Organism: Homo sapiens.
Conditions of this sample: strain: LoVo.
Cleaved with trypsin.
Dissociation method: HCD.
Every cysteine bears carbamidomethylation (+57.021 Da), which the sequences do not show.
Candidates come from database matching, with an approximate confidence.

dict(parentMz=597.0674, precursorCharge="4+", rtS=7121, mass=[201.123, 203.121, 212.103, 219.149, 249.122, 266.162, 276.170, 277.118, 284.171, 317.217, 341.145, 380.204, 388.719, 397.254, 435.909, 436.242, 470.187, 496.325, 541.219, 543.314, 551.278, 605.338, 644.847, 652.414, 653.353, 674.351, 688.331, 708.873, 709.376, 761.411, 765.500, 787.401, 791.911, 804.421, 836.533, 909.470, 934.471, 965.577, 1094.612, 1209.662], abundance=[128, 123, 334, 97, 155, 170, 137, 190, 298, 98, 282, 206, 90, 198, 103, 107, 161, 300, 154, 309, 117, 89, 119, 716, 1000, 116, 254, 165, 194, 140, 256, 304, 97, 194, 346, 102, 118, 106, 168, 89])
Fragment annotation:
mz,ion
284.171,y2
397.254,y3
496.325,y4
652.414,y6
765.500,y7
836.533,y8
965.577,y9
1094.612,y10
653.353,y12++
435.909,y12+++
804.421,b6
266.162,y2-H2O
644.847,y12-NH3++
708.873,y13-H2O++
709.376,y13-NH3++
688.331,b5-NH3
787.401,b6-NH3
934.471,b7-NH3
212.103,int. PN
249.122,int. FE-CO
277.118,int. FE
341.145,int. EPN
470.187,int. EPNE
436.242,y12+++ iso1
Call: (carb)-FKEEKVFEPNEEALGVVLHK (prob. 0.99)
Modifications: carbamylation on the N-terminus
Formula: C109H169N27O33
Calculated monoisotopic mass: 2384.2376 Da
Mass error: +1.2 ppm
Protein: Mitochondrial import inner membrane translocase subunit TIM44 (TIMM44, O43615)
Protein's organism: Homo sapiens
Neutral mass: 2384.240 Da
Residues whose order the peaks leave open: F1-V6, F7-E8, P9-N10, G15-V16, H19-K20